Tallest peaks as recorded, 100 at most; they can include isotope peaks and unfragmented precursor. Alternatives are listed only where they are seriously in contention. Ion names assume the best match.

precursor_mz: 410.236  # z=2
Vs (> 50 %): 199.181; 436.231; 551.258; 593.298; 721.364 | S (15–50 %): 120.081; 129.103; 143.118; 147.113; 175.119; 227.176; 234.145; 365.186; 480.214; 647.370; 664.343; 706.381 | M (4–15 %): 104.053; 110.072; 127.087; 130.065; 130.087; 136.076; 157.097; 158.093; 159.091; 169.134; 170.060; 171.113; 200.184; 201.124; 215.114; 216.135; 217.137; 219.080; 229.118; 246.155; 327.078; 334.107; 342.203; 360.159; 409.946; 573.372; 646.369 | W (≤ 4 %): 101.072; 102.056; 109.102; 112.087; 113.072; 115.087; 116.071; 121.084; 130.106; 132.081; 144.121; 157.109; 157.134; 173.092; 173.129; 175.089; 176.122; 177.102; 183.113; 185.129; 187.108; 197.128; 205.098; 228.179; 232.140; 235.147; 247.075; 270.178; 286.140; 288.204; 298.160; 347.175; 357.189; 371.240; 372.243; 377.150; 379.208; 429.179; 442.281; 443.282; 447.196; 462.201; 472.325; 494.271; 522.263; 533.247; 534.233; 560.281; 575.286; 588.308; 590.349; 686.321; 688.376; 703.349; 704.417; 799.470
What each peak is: 104.053 imm. M | 129.103 y1-H2O | 130.087 y1-NH3 | 130.106 y1-H2O M+1 | 147.113 y1 | 199.181 a2 | 200.184 a2 M+1 | 216.135 y2-H2O | 227.176 b2 | 228.179 b2 M+1 | 234.145 y2 | 235.147 y2 M+1 | 334.107 internal DMS | 342.203 internal LID | 347.175 y3-H2O | 360.159 internal IDM | 365.186 y3 | 462.201 y4-H2O | 480.214 y4 | 575.286 y5-H2O | 593.298 y5 | 688.376 y6-H2O | 706.381 y6
Peptide call: ILIDMSK
Chance of being right: 99%
PTMs: none | Share of listed intensity explained: 40% | Cleavages seen: 6 of 6 | Protein's organism: Trypanosoma brucei | Observed mass: 818.457 Da

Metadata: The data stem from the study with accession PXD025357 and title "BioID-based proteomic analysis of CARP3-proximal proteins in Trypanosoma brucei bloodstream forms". organism=Trypanosoma brucei. Digestion of the proteins employed trypsin. Instrument used: Q Exactive. Multiply charged fragments may be listed at their singly charged m/z, since the data were charge-deconvoluted.